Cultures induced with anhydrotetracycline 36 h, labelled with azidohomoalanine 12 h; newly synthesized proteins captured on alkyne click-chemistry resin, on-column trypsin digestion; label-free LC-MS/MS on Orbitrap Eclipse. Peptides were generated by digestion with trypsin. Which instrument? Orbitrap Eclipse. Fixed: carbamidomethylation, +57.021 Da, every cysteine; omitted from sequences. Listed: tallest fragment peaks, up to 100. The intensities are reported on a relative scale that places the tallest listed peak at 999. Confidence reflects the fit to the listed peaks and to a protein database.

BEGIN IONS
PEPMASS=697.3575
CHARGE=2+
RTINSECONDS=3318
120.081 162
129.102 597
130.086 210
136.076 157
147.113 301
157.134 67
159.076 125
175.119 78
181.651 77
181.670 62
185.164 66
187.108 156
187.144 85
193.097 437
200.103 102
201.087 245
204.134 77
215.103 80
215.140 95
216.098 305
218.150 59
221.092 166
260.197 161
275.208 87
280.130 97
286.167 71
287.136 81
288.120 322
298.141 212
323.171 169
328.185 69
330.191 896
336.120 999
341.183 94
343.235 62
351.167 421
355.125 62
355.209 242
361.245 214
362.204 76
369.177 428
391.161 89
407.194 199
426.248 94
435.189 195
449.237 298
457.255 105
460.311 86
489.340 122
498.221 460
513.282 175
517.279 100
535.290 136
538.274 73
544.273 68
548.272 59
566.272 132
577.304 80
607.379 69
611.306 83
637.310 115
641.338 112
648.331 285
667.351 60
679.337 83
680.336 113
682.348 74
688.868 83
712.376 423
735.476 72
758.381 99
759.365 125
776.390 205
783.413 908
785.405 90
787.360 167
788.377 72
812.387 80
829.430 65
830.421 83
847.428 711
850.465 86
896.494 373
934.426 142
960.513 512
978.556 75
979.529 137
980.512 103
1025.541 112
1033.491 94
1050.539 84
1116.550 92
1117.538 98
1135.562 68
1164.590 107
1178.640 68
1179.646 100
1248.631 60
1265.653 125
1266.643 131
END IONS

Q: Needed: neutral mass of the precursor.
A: Multiplying (m/z − 1.00728) by 2 gives a neutral mass of 1392.700 Da.

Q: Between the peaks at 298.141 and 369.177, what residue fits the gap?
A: The step is 71.036; alanine (A) has residue mass 71.037 and matches it.

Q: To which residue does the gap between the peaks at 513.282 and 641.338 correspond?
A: A residue mass of 128.059, that of glutamine (Q), matches the observed gap of 128.056.

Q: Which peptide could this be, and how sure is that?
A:
1. (-17.03)-QVSAEIAAQSAHAK (confident, 99%)

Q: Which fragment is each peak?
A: {"129.102": "y1-18", "130.086": "y1-17", "147.113": "y1", "193.097": "b2-18", "218.150": "y2", "280.130": "b3-18", "288.120": "int(SAE)", "298.141": "b3", "341.183": "a4", "351.167": "b4-18", "355.209": "y3", "369.177": "b4", "426.248": "y4", "498.221": "b5", "513.282": "y5", "611.306": "b6", "641.338": "y6", "682.348": "b7", "712.376": "y7", "783.413": "y8", "896.494": "y9", "1025.541": "y10", "1265.653": "y13-17"}
Likely co-fragmented peptide: TNAENEFVTIKK (2+), giving b2 216.098, y2 275.208, b3 287.136, y4 489.340, y6 735.476, y10 1178.640